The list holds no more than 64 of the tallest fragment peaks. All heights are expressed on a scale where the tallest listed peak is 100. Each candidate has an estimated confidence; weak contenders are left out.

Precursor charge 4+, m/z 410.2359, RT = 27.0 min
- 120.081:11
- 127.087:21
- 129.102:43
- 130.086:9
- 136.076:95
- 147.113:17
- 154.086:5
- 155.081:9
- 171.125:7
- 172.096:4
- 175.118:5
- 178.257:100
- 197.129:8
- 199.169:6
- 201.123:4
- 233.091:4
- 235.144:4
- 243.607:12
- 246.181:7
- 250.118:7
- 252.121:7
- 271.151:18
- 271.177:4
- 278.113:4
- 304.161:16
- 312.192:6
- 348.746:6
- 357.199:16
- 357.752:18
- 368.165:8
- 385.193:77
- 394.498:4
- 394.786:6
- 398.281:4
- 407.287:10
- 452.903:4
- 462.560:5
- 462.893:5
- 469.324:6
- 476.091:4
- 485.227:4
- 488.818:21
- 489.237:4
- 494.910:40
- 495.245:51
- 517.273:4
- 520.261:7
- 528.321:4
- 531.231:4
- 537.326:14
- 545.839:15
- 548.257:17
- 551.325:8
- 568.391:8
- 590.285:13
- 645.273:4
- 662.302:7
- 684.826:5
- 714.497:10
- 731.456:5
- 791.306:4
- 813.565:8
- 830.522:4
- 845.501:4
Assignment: RNNYNYVIRAKVK
Confidence in the match: high, 99%
Other candidates: n/a
Formula: C73H120N24O19
Monoisotopic mass: 1636.9162 Da
Mass error: -1.0 ppm
Matched intensity: 51%
Cleavages seen: 8 of 12
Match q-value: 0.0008
Protein's organism: Homo sapiens
Residues the ladder does not order: R1-N2, I8-K11
What each peak is:
- 120.081:11 unassigned
- 127.087:21 unassigned
- 129.102:43 y_1-18
- 130.086:9 y_1-17
- 136.076:95 imm Y
- 147.113:17 y_1
- 154.086:5 unassigned
- 155.081:9 unassigned
- 171.125:7 unassigned
- 172.096:4 unassigned
- 175.118:5 unassigned
- 178.257:100 unassigned
- 197.129:8 unassigned
- 199.169:6 unassigned
- 201.123:4 unassigned
- 233.091:4 unassigned
- 235.144:4 unassigned
- 243.607:12 unassigned
- 246.181:7 y_2
- 250.118:7 int(NY-28)
- 252.121:7 unassigned
- 271.151:18 b_2
- 271.177:4 unassigned
- 278.113:4 int(NY)
- 304.161:16 unassigned
- 312.192:6 unassigned
- 348.746:6 unassigned
- 357.199:16 a_3
- 357.752:18 y_6(2+)
- 368.165:8 b_3-17
- 385.193:77 b_3
- 394.498:4 unassigned
- 394.786:6 unassigned
- 398.281:4 unassigned
- 407.287:10 y_7(2+)
- 452.903:4 unassigned
- 462.560:5 unassigned
- 462.893:5 unassigned
- 469.324:6 int(IRAK)
- 476.091:4 unassigned
- 485.227:4 unassigned
- 488.818:21 y_8(2+)
- 489.237:4 unassigned
- 494.910:40 unassigned
- 495.245:51 unassigned
- 517.273:4 unassigned
- 520.261:7 a_4
- 528.321:4 unassigned
- 531.231:4 b_4-17
- 537.326:14 y_9-17(2+)
- 545.839:15 y_9(2+)
- 548.257:17 b_4
- 551.325:8 unassigned
- 568.391:8 unassigned
- 590.285:13 unassigned
- 645.273:4 b_5-17
- 662.302:7 b_5
- 684.826:5 unassigned
- 714.497:10 y_6
- 731.456:5 unassigned
- 791.306:4 unassigned
- 813.565:8 y_7
- 830.522:4 unassigned
- 845.501:4 unassigned

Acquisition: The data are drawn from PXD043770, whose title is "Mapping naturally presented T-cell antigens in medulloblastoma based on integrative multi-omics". The sample was sourced from Homo sapiens. Sample conditions: material: brain tumor tissue; clinical group: medulloblastoma; extract: HLA class II immunoprecipitation (Tü39 and L243). The workflow contained no protease digestion step. Acquisition details: instrument Orbitrap Fusion Lumos, fragmentation HCD.